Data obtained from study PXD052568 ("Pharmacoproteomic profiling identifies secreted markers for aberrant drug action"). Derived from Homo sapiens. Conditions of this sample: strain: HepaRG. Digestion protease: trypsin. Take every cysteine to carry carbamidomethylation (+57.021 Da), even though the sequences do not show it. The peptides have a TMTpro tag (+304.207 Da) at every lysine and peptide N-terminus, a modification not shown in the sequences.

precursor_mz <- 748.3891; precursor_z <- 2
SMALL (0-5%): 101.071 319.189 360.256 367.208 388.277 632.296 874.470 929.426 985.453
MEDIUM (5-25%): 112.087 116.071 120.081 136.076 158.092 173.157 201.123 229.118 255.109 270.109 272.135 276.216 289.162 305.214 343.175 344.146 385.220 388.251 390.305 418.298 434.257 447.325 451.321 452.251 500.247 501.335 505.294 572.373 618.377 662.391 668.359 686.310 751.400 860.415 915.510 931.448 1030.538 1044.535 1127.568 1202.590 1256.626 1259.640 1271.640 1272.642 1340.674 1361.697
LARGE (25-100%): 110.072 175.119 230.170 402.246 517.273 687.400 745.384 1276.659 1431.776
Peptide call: M[Oxidation]LADLDDLNR (near certain)
Calculated monoisotopic mass: 1494.7673 Da | Mass error: -2.4 ppm | Explained intensity: 57% | Bonds covered: 9 of 9 | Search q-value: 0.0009 | From protein: FYVE and coiled-coil domain-containing protein 1 (FYCO1, Q9BQS8) | Species: Homo sapiens | Observed mass: 1494.764 Da
Annotation: Imm-R-NH3 (112.087), y1-NH3 (158.092), y1 (175.119), internal DL-CO (201.123), internal DL (229.118), y2-NH3 (272.135), y2 (289.162), tag ion (305.214), internal DLD (344.146), y3-NH3 (385.220), y3 (402.246), b1 (452.251), y4-NH3 (500.247), b2-CH4SO (501.335), y4 (517.273), b3-CH4SO (572.373), y5 (632.296), b4-CH4SO (687.400), y6 (745.384), b4 (751.400), y7 (860.415), b6-CH4SO (915.510), y8 (931.448), b7-CH4SO (1030.538), y9 (1044.535)